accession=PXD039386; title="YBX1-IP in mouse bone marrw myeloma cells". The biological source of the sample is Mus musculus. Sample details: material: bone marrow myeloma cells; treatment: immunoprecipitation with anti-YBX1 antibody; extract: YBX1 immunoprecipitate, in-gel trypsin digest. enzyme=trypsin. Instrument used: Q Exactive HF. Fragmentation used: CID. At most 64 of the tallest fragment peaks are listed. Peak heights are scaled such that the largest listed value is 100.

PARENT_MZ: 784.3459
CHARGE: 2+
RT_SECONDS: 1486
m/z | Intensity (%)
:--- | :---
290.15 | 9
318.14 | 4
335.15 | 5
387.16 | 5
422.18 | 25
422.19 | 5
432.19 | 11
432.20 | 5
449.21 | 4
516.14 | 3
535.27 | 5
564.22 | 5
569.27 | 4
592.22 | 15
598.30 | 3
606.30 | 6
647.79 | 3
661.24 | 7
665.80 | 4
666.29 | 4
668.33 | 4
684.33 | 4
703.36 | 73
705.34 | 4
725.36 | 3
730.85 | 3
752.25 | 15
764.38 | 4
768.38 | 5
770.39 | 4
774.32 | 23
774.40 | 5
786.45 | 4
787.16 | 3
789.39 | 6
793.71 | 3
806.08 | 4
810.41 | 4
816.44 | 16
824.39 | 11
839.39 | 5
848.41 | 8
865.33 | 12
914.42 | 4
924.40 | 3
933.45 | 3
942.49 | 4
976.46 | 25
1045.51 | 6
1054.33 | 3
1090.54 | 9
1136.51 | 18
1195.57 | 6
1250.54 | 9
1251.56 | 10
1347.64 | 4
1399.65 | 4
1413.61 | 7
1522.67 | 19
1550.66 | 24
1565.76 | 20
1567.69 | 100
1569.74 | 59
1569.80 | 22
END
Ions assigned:
- y2 +C[Carbamidomethyl]R, 335.15
- y3 +S, 422.18
- y4 +L, 535.27
- y5 +A, 606.30
- y6 +P, 703.36
- y7 +L, 816.44
- y8 +C[Carbamidomethyl], 976.46
- y9 +C[Carbamidomethyl], 1136.51
- y10 +N, 1250.54
- y11 +Y, 1413.61
- b2 +[Carbamidomethyl]-PY, 318.14
- b3 +N, 432.19
- b4 +C[Carbamidomethyl], 592.22
- b5 +C[Carbamidomethyl], 752.25
- b6 +L, 865.33
- a2, 290.15
- a4, 564.22
- precursor, 1567.69
- y10 M+1, 1251.56
Sequence: [Carbamidomethyl]-PYNC[Carbamidomethyl]C[Carbamidomethyl]LPALSC[Carbamidomethyl]R - 0.90
Modified residues: carbamidomethylation on the N-terminus, carbamidomethylation on C4, carbamidomethylation on C5 and carbamidomethylation on C11; Formula: C64H102N20O20S3; Mass error: +2.0 ppm; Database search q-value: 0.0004; From protein: Keratin, type I cuticular Ha1 (Krt31, Q61765); Location: 2-13; Measured neutral mass: 1566.677 Da